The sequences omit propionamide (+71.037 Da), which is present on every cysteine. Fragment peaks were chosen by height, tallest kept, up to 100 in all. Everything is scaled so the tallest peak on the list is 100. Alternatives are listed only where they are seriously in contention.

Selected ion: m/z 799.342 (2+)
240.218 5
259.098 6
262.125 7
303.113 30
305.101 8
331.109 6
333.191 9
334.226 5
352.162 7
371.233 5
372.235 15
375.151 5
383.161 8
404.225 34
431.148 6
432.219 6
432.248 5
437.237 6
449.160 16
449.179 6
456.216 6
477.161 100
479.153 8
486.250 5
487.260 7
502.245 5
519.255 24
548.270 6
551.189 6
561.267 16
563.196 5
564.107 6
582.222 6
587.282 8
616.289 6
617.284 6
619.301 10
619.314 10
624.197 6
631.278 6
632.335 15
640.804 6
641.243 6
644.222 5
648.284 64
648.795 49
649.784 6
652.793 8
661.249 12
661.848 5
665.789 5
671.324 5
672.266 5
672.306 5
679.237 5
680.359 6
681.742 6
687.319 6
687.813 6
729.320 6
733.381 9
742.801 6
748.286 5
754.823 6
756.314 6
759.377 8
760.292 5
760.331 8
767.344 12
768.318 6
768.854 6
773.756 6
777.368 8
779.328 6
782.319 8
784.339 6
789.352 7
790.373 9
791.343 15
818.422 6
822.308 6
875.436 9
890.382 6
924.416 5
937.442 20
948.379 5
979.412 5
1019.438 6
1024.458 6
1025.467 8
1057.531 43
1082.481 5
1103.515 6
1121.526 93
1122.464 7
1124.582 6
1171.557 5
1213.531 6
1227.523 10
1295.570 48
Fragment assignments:
b2+: 303.113
y3+: 333.191
y4+: 404.225
a3+: 449.160
b3+: 477.161
y5+: 519.255
y11++: 561.267
y12-CH4SO++: 616.289
y6+: 632.335
b5-NH3+: 644.222
y12++: 648.284
b5+: 661.249
y7+: 733.381
p-CH4SO++: 767.344
y9+: 937.442
y10+: 1024.458
y11-CH4SO+: 1057.531
y11-H2O+: 1103.515
y11+: 1121.526
y12+: 1295.570
Candidates, best first: {"CQCPSGM(ox)TLDATGR": "almost certain, 99%"}
Molecular formula: C61H104N20O24S3
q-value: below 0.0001
Protein's organism: Homo sapiens
Precursor neutral mass: 1596.669 Da

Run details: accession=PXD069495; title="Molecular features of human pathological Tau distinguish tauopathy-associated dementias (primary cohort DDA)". Organism(s): Homo sapiens. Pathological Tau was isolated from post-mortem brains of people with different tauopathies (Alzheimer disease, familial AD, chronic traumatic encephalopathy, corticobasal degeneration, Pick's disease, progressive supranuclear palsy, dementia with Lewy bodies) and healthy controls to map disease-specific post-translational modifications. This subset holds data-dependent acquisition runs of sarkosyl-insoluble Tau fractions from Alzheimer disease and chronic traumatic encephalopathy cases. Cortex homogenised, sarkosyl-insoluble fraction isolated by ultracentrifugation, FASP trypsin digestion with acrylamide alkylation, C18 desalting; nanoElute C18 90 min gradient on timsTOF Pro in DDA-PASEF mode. Experimental condition: material: cerebral cortex; clinical group: chronic traumatic encephalopathy; extract: sarkosyl-insoluble fraction. For digestion, trypsin was used. Measured on timsTOF Pro.